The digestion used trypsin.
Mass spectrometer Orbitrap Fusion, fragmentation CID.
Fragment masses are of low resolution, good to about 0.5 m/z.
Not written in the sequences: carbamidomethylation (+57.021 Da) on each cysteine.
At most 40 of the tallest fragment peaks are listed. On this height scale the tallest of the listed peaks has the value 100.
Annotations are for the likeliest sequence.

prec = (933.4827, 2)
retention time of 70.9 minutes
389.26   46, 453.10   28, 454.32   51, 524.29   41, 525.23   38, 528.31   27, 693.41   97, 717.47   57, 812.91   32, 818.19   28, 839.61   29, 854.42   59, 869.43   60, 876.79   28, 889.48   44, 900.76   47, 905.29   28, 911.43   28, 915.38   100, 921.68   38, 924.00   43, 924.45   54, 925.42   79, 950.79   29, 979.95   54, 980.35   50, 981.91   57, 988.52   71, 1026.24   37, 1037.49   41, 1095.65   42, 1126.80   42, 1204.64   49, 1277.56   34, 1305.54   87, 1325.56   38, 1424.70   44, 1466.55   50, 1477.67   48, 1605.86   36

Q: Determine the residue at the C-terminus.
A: Lysine (K)

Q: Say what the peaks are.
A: y5 at 389.26, y9 at 717.47, y10 at 854.42, y11 at 925.42, y13 at 1095.65, y15 at 1325.56, y16 at 1424.70, y18^2+ at 812.91, y19^2+ at 876.79, b13 at 1277.56, b15 at 1477.67, b17 at 1605.86, b5-NH3 at 524.29, parent-H2O^2+ at 924.45

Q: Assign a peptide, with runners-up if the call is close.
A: IQSLVDDAVAHGATVGAGGK
P(correct): 0.99

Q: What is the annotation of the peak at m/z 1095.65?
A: Peak m/z 1095.65 -> y13: the last 13 residues (AVAHGATVGAGGK), charge 1+.

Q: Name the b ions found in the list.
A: b13, b15 and b17.

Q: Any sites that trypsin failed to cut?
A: None present.